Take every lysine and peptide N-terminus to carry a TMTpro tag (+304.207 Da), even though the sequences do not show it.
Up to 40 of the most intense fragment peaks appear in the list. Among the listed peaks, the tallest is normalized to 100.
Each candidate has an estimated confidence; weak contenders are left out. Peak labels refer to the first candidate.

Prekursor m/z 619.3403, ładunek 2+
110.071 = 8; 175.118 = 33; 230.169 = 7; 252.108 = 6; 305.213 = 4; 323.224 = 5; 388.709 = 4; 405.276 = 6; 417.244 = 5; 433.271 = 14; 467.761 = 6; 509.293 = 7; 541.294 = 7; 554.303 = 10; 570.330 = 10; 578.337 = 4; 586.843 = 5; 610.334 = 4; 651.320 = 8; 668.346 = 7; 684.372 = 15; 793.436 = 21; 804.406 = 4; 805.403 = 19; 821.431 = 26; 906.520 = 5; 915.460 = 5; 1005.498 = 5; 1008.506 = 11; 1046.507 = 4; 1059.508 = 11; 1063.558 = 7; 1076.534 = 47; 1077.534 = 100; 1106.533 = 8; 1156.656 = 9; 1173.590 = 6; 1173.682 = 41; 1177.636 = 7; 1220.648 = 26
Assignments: 175.118 y1, 417.244 y3, 554.303 y4, 668.346 y5, 805.403 y6, 433.271 b1, 570.330 b2, 684.372 b3, 821.431 b4, 467.761 b5^2+, 1063.558 b6, 651.320 y5-NH3, 804.406 b4-NH3, 405.276 a1, 793.436 a4, 610.334 precursor-H2O^2+, 110.071 imm(H), 305.213 cleaved tag
Peptide call: QHNHLER
Assignment confidence: confident, 99%
Other candidates: none in contention
Theoretical neutral mass: 1236.6648 Da; Intensity explained: 39%; Bonds covered: 6 of 6; From protein: Oxysterol-binding protein 1 (Osbp, Q3B7Z2); Neutral mass: 1236.666 Da; Order not shown by the fragments: none

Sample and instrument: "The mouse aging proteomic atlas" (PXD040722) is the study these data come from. The analysed material came from Mus musculus. Sample conditions: strain: C57BL/6J; genotype: wild type; mixed in run: ages 6, 15, 24 and 30 months. Proteolysis: trypsin. The instrument in this experiment was Orbitrap Fusion Lumos.